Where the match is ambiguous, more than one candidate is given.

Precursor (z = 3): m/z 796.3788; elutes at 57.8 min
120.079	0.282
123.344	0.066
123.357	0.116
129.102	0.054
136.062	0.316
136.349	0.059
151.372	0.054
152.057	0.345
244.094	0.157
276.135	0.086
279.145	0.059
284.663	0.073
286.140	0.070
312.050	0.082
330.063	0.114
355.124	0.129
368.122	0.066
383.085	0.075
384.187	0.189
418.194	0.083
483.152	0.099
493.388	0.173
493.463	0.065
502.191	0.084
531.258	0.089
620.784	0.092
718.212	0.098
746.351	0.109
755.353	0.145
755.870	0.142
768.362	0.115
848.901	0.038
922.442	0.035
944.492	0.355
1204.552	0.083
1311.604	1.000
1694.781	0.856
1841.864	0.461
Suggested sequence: DDHDAVLRFNGAPTANFQQDVG
Chance of being right: 90%
Molecular formula: C102H151N31O36 | Precursor mass error: +8.7 ppm | Matched intensity: 60% | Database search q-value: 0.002 | Species: Homo sapiens | Order taken from the database: D1-H3, A5-R8, F9-N10, P13-T14, A15-N16, Q19-G22
Peak labels:
| m/z | ion |
|---|---|
| 1311.604 | b12 |
| 1694.781 | b16 |
| 1841.864 | b17 |
| 120.079 | imm(F) |
| 384.187 | internal PTAN |
| 244.094 | internal QD |
| 755.353 | b14²⁺ |
| 746.351 | b14-H2O²⁺ |
| 483.152 | b4 |
| 620.784 | b11²⁺ |
| 531.258 | internal PTANF |
| 276.135 | internal FQ |
| 418.194 | y4 |
| 1204.552 | y12 |
| 286.140 | internal DAV |
| 368.122 | b3 |
| 922.442 | b8 |

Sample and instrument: The sample was sourced from Homo sapiens. Recorded for this sample: strain: C1R.B*35:01; material: B-lymphoblastoid cells; genotype: transfected with HLA-B*35:01; treatment: uninfected; extract: HLA class I peptides immunopurified with W6/32 antibody; fraction: pool 1. No protease was used to prepare these peptides. Note that the instrument was Q Exactive.